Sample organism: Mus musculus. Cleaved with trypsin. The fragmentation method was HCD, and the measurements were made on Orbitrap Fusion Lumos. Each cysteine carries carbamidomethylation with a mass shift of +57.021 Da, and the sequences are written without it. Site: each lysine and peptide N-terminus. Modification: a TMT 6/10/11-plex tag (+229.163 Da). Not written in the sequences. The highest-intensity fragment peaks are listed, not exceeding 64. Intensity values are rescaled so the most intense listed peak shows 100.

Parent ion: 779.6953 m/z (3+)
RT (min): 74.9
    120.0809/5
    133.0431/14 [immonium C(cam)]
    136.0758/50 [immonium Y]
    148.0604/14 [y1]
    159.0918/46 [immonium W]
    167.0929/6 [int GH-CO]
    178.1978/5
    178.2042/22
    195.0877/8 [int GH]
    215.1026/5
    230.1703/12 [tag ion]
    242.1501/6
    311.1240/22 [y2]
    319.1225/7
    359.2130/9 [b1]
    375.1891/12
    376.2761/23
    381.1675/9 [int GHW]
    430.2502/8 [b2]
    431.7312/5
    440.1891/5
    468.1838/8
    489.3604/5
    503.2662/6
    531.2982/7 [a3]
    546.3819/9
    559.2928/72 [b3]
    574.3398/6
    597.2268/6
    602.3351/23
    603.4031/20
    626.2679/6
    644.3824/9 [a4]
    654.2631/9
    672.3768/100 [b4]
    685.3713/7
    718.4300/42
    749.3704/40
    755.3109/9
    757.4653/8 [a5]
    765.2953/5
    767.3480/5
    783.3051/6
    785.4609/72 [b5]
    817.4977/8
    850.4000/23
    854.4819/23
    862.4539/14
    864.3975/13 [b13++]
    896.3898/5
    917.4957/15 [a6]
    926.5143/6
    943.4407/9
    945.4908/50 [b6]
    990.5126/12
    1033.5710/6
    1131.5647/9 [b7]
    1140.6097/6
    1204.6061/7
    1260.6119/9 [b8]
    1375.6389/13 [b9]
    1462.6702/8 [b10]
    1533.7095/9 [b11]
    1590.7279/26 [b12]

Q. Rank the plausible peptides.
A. EAELLCWEDSAGHWLYE 99%

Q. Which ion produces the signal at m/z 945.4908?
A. The m/z 945.4908 peak is b6, meaning the first 6 residues (EAELLC), charge 1+.